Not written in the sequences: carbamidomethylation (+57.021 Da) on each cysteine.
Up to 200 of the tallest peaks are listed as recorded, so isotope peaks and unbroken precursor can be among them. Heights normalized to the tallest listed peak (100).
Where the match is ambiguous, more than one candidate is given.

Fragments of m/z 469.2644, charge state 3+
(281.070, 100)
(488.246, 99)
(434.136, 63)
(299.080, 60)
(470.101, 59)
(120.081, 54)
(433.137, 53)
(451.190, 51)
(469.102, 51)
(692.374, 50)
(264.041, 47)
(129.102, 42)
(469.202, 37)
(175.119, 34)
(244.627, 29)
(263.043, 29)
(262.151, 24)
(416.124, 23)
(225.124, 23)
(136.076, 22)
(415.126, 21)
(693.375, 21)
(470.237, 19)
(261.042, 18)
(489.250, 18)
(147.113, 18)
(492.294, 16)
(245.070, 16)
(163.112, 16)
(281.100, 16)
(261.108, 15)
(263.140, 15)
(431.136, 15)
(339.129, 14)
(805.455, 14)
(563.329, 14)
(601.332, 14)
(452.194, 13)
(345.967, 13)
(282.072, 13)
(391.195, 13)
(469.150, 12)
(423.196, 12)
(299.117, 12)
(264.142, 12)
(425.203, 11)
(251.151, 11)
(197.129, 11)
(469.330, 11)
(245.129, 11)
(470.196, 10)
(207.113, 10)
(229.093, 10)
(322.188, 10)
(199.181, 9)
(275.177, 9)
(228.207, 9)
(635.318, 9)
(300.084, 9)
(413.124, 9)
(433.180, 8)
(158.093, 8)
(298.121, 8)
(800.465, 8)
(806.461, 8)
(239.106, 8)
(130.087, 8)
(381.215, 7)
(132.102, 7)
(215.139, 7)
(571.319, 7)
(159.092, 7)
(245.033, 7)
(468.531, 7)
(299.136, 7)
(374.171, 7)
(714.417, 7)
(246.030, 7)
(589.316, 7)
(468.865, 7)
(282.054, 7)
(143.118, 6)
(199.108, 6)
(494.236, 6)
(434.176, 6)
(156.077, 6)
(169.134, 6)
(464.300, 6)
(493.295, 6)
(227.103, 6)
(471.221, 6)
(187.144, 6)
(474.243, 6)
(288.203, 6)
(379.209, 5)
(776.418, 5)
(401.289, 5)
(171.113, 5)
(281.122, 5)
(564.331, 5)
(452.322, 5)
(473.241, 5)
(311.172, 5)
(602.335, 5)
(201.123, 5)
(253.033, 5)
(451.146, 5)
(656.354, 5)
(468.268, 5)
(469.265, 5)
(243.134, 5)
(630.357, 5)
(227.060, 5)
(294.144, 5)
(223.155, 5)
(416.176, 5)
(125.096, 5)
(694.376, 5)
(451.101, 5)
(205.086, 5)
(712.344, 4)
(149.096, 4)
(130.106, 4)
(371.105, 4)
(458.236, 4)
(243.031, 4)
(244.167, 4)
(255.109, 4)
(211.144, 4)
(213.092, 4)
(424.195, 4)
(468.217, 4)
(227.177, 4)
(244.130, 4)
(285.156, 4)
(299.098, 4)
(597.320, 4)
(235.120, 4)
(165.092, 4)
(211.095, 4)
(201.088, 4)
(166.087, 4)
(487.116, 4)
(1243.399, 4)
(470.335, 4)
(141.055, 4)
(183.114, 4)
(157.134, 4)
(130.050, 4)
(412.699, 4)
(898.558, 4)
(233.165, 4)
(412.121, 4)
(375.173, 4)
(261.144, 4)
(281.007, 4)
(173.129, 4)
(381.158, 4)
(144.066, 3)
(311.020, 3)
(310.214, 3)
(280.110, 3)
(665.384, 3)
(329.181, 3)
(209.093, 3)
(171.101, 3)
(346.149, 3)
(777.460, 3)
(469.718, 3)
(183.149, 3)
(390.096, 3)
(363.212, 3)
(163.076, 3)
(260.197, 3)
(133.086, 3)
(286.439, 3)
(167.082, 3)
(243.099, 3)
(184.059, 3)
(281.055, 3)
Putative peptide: HLAGLAELLPESR (confident)
Mods: none | Molecular formula: C62H104N18O19 | Error: -0.8 ppm | Explained intensity: 23% | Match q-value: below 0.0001 | Observed mass: 1404.771 Da | Residues the ladder does not order: H1-L2
Fragment ions: 158.093 = y1-NH3, 175.119 = y1, 223.155 = a2, 244.627 = y4++, 245.129 = y4++ isotope, 251.151 = b2, 262.151 = y2, 322.188 = b3, 374.171 = y3-NH3, 375.173 = y3-NH3 isotope, 379.209 = b4, 391.195 = y3, 464.300 = a5, 469.265 = p+++, 470.237 = y4-H2O, 471.221 = y4-NH3, 488.246 = y4, 489.250 = y4 isotope, 492.294 = b5, 493.295 = b5 isotope, 563.329 = b6, 564.331 = b6 isotope, 601.332 = y5, 602.335 = y5 isotope, 692.374 = b7, 693.375 = b7 isotope, 694.376 = b7 2nd isotope, 714.417 = y6, 777.460 = a8, 805.455 = b8, 806.461 = b8 isotope

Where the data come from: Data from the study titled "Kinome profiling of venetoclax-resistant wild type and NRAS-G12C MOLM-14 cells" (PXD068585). Species sampled: Homo sapiens. The study asks how acute myeloid leukemia cells become resistant to venetoclax and gilteritinib, with RAS pathway stimulation as the suspected cause. Kinome profiling by multiplexed kinase inhibitor bead enrichment compared MOLM-14 cells with wild type or G12C-mutant NRAS, either treatment-naive or venetoclax resistant. The sample: strain: MOLM-14; material: cells; genotype: NRAS G12C; extract: multiplexed kinase inhibitor bead enrichment. Protein cleavage by trypsin. The instrument was Q Exactive HF, and the fragmentation method was HCD.